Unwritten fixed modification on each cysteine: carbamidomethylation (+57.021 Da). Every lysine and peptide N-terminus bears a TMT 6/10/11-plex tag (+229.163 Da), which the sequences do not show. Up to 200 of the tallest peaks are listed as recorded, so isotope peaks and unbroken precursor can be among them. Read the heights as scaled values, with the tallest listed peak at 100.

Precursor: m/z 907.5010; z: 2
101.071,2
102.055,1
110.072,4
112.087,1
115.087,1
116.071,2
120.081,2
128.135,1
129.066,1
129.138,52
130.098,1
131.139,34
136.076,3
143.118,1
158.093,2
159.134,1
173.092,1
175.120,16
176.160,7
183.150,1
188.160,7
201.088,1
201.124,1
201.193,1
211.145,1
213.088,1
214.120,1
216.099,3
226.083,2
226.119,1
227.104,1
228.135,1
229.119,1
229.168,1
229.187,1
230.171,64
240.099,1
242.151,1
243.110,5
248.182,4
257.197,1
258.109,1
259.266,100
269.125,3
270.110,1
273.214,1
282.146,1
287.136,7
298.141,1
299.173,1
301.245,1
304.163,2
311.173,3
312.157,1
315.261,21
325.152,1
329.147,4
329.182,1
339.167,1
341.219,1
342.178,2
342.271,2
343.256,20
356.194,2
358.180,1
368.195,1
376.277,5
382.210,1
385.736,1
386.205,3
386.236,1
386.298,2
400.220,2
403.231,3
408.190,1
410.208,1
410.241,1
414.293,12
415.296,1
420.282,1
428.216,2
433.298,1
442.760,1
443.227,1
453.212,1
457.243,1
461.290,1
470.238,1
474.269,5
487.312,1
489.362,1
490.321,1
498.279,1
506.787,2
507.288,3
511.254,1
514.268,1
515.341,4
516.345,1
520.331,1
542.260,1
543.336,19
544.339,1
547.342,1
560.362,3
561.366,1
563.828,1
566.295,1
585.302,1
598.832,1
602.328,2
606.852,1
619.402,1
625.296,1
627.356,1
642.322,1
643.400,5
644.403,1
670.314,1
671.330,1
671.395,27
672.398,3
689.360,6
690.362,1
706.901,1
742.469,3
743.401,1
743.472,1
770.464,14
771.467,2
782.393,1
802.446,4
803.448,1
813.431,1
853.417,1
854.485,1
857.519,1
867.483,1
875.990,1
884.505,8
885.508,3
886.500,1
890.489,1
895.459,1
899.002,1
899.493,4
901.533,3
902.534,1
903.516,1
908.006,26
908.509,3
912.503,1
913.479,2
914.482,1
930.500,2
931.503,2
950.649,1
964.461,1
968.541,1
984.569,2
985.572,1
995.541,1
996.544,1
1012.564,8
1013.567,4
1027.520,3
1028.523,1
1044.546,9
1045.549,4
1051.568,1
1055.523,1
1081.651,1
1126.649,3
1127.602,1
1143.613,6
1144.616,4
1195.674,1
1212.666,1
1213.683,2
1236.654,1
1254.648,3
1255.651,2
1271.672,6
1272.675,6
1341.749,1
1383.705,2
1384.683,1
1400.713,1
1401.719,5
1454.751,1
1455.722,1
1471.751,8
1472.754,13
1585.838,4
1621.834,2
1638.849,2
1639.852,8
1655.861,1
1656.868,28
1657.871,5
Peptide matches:
1. IAEQVNQLSQAVER, 99%
Modified residues: only the fixed ones
Calculated monoisotopic mass: 1812.9897 Da
Error: -1.2 ppm
Cleavages seen: 13 of 13
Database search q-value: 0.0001
From protein: Protein YxeE (yxeE, P54944)
Neutral mass: 1812.987 Da
Residues whose order the peaks leave open: none
Annotated peaks: 175.120 = y1, 304.163 = y2, 403.231 = y3, 474.269 = y4, 602.328 = y5, 689.360 = y6, 802.446 = y7, 930.500 = y8, 1044.546 = y9, 1143.613 = y10, 1271.672 = y11, 1400.713 = y12, 1471.751 = y13, 343.256 = b1, 414.293 = b2, 543.336 = b3, 671.395 = b4, 770.464 = b5, 884.505 = b6, 1012.564 = b7, 158.093 = y1-NH3, 287.136 = y2-NH3, 386.205 = y3-NH3, 457.243 = y4-NH3, 585.302 = y5-NH3, 913.479 = y8-NH3, 1027.520 = y9-NH3, 514.268 = y9-NH3²⁺, 1254.648 = y11-NH3, 867.483 = b6-NH3, 995.541 = b7-NH3, 315.261 = a1, 386.298 = a2, 515.341 = a3, 643.400 = a4, 742.469 = a5, 984.569 = a7, 299.173 = internal QAV, 311.173 = internal QLS-H2O, 329.147 = internal AEQ, 329.182 = internal QLS, 342.178 = internal QVN, 356.194 = internal NQL, 400.220 = internal LSQA, 428.216 = internal AEQV, 443.227 = internal NQLS, 470.238 = internal QVNQ, 101.071 = imm(Q), 102.055 = imm(E), 112.087 = imm(R-NH3), 230.171 = cleaved tag, 128.135 = reporter, 129.138 = reporter, 131.139 = reporter, 415.296 = b2 isotope, 516.345 = a3 isotope, 544.339 = b3 isotope, 644.403 = a4 isotope, 672.398 = b4 isotope, 690.362 = y6 isotope, 743.472 = a5 isotope, 771.467 = b5 isotope, 803.448 = y7 isotope, 885.508 = b6 isotope, 914.482 = y8-NH3 isotope, 931.503 = y8 isotope, 985.572 = a7 isotope, 996.544 = b7-NH3 isotope, 1013.567 = b7 isotope, 1028.523 = y9-NH3 isotope, 1045.549 = y9 isotope, 1144.616 = y10 isotope, 1255.651 = y11-NH3 isotope, 1272.675 = y11 isotope, 1472.754 = y13 isotope

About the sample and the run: The sample was sourced from Bacillus subtilis PY79. Recorded for this sample: strain: PY79; material: mature spores; extract: high pH reversed-phase peptide fraction; fraction: 3. The protease used was trypsin. Run on Orbitrap Fusion.